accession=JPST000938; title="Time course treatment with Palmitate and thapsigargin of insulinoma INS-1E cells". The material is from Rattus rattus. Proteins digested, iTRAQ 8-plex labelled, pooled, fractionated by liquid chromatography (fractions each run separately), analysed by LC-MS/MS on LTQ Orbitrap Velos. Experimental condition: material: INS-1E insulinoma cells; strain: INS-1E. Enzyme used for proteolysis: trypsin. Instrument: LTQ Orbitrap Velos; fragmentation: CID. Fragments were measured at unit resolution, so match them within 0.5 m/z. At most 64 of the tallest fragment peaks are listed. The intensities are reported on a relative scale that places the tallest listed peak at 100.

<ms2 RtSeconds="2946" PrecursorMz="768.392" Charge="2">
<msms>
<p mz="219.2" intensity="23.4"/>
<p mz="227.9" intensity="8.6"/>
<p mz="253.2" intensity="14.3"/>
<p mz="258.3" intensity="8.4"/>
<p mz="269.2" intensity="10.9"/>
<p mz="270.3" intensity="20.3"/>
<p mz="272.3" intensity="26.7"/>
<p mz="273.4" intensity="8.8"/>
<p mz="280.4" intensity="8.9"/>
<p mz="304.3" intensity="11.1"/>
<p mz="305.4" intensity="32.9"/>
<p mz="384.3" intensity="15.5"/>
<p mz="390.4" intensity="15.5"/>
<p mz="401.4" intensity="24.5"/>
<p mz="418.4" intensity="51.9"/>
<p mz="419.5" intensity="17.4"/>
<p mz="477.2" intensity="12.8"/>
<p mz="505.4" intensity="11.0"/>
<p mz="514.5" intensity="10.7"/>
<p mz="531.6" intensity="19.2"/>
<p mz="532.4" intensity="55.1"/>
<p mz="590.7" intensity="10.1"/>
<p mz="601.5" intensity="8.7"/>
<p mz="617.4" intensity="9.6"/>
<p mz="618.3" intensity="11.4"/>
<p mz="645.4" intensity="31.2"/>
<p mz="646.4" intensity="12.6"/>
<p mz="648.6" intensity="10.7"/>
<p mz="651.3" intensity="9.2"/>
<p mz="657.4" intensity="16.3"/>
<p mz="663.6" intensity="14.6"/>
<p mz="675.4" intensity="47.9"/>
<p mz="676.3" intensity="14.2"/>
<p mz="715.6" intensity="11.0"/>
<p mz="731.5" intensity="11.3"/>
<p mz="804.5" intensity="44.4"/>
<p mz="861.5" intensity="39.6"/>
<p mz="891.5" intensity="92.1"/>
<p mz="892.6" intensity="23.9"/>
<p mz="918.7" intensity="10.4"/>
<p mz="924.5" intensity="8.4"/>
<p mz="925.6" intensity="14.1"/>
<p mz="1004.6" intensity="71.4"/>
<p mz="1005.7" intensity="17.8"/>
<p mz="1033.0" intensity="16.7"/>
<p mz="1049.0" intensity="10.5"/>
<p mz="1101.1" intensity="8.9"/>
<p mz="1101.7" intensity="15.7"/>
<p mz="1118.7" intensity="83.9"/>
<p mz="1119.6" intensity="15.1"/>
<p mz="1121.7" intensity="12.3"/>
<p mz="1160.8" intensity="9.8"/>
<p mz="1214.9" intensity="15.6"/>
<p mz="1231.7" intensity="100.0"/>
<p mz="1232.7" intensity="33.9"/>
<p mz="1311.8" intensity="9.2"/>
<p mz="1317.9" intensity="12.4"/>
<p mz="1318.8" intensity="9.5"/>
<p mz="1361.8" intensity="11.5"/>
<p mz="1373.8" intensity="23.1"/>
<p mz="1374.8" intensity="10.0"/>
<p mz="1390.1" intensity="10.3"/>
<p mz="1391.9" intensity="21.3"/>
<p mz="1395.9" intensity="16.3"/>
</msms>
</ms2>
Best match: [+304.2054]-INISEGNCPER (0.99)
Mods: an iTRAQ 8-plex tag on the N-terminus | Chemical formula: C56[13C]7H106N19[15N]O22S | Theoretical neutral mass: 1534.7716 Da | Backbone bonds with an ion: 9 of 10 | Neutral mass: 1534.769 Da | Residues the ladder does not order: N7-C8
Fragment assignments: y2 (304.3), y3 (401.4), y5 (618.3), y6 (675.4), y7 (804.5), y8 (891.5), y9 (1004.6), y10 (1118.7), b1 (418.4), b2 (532.4), b3 (645.4), b5 (861.5), b6 (918.7), b10 (1361.8), y3-NH3 (384.3), y6-H2O (657.4), y10-NH3 (1101.7), b2-H2O (514.5), b4-NH3 (715.6), b9-H2O (1214.9), a1 (390.4), a3 (617.4), b1 iso1 (419.5), b3 iso1 (646.4), y6 iso1 (676.3), y8 iso1 (892.6), y9 iso1 (1005.7), y10 iso1 (1119.6)